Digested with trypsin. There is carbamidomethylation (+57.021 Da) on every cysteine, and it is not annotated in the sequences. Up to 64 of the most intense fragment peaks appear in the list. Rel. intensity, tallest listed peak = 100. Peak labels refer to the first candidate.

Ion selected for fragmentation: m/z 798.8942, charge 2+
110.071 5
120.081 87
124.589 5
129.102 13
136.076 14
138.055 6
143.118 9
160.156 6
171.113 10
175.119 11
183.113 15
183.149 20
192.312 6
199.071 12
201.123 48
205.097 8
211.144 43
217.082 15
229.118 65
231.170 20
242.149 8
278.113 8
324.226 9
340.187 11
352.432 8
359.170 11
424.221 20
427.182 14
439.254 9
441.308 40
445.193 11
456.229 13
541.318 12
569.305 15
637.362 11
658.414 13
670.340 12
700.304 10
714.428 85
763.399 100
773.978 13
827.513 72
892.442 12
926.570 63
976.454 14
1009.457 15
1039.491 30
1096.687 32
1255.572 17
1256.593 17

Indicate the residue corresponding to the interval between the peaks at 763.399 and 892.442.
The gap is 129.043, which matches glutamate (E), residue mass 129.043.

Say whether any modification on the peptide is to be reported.
No modification to report.

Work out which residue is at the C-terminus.
Lysine [K].

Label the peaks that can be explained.
- imm. F, 120.081
- y1-H2O, 129.102
- imm. Y, 136.076
- a2, 201.123
- b2, 229.118
- int. EPL, 340.187
- y3, 424.221
- int. DLSE, 445.193
- y6, 763.399
- y7, 892.442
- y10, 1255.572

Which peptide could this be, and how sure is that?
#1 IDLSEFEPLENYK	0.99

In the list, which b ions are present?
b2.

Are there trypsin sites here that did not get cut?
It has none.

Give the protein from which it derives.
Phosphatidylserine decarboxylase proenzyme (psd, Q9ZJN0, Helicobacter pylori), residues 38 to 50.